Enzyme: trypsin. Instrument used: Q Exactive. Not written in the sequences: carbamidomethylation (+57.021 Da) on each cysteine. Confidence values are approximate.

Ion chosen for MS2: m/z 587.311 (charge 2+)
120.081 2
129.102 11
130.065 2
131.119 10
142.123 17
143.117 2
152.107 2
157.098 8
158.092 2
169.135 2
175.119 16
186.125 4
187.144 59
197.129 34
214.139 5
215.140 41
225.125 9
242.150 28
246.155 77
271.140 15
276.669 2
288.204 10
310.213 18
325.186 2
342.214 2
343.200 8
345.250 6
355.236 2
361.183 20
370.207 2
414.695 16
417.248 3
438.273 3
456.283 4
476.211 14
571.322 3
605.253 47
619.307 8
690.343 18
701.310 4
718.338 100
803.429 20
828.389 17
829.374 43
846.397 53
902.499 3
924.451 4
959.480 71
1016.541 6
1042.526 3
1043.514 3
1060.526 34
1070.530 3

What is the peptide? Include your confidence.
1. ITLQLEDDAR (confidence 0.99)

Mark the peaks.
718.338 -> y6 | 246.155 -> y2 | 959.480 -> y8 | 187.144 -> a2 | 846.397 -> y7 | 605.253 -> y5 | 829.374 -> y7-NH3 | 215.140 -> b2 | 197.129 -> b2-H2O | 1060.526 -> y9 | 242.150 -> int. LQ | 361.183 -> y3 | 310.213 -> b3-H2O | 828.389 -> y7-H2O | 175.119 -> y1 | 414.695 -> y7-H2O++ | 476.211 -> y4 | 343.200 -> int. TLQ | 456.283 -> b4 | 701.310 -> y6-NH3 | 438.273 -> b4-H2O | 1042.526 -> y9-H2O | 325.186 -> int. TLQ-H2O | 355.236 -> int. LQL | 158.092 -> y1-NH3
Likely also present: GVNVLASDELR (2+, m/z 586.82): 157.098 -> b2 | 271.140 -> b3 | 288.204 -> y2 | 370.207 -> b4 | 417.248 -> y3 | 619.307 -> y5 | 690.343 -> y6 | 803.429 -> y7 | 902.499 -> y8 | 1016.541 -> y9